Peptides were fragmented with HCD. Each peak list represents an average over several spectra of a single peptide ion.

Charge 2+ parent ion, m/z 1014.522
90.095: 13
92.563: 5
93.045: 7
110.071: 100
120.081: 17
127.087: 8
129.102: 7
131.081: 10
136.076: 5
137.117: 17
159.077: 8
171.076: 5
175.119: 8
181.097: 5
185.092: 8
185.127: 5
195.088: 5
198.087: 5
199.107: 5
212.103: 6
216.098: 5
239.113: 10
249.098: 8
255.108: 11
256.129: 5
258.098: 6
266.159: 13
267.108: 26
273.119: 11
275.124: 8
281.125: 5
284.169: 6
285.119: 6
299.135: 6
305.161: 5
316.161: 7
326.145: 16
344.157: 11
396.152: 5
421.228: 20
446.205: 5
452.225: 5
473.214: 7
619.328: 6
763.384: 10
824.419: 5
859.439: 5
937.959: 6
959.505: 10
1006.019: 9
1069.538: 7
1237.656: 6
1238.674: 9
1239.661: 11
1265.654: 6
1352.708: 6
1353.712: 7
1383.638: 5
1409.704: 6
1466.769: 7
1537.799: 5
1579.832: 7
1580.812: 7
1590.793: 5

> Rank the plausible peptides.
SAGGAFANINR[+10.0083]PVSGPTHEK[+8.0142] (99%)

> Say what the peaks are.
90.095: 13 ?
92.563: 5 ?
93.045: 7 ?
110.071: 100 imm H
120.081: 17 imm F
127.087: 8 ?
129.102: 7 ?
131.081: 10 a2+
136.076: 5 ?
137.117: 17 y1-H2O+
159.077: 8 b2+
171.076: 5 ?
175.119: 8 ?
181.097: 5 internal PT-H2O
185.092: 8 ?
185.127: 5 ?
195.088: 5 ?
198.087: 5 b3-H2O+
199.107: 5 internal PT
212.103: 6 ?
216.098: 5 b3+
239.113: 10 internal TH
249.098: 8 internal HE-H2O
255.108: 11 b4-H2O+
256.129: 5 internal GPT
258.098: 6 ?
266.159: 13 y2-H2O+
267.108: 26 internal HE
273.119: 11 b4+
275.124: 8 ?
281.125: 5 ?
284.169: 6 y2+
285.119: 6 ?
299.135: 6 ?
305.161: 5 ?
316.161: 7 a5+
326.145: 16 b5-H2O+
344.157: 11 b5+
396.152: 5 ?
421.228: 20 y3+
446.205: 5 ?
452.225: 5 ?
473.214: 7 b6-H2O+
619.328: 6 y5+
763.384: 10 y7+
824.419: 5 ?
859.439: 5 ?
937.959: 6 ?
959.505: 10 y9+
1006.019: 9 prec-NH3++
1069.538: 7 b11+
1237.656: 6 a13+
1238.674: 9 ?
1239.661: 11 y11+
1265.654: 6 b13+
1352.708: 6 b14+
1353.712: 7 b14+ 13C
1383.638: 5 ?
1409.704: 6 b15+
1466.769: 7 y13+
1537.799: 5 y14+
1579.832: 7 ?
1580.812: 7 ?
1590.793: 5 b17-NH3+

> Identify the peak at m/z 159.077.
The annotation at m/z 159.077 is b2+, which stands for the first 2 residues (SA), charge 1+.

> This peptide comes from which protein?
Disulfide-bond oxidoreductase YghU (yghU, Q46845), residues 17 to 36.

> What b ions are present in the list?
b2, b3, b4, b5, b11, b13, b14 and b15.

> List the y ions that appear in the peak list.
y2, y3, y5, y7, y9, y11, y13 and y14.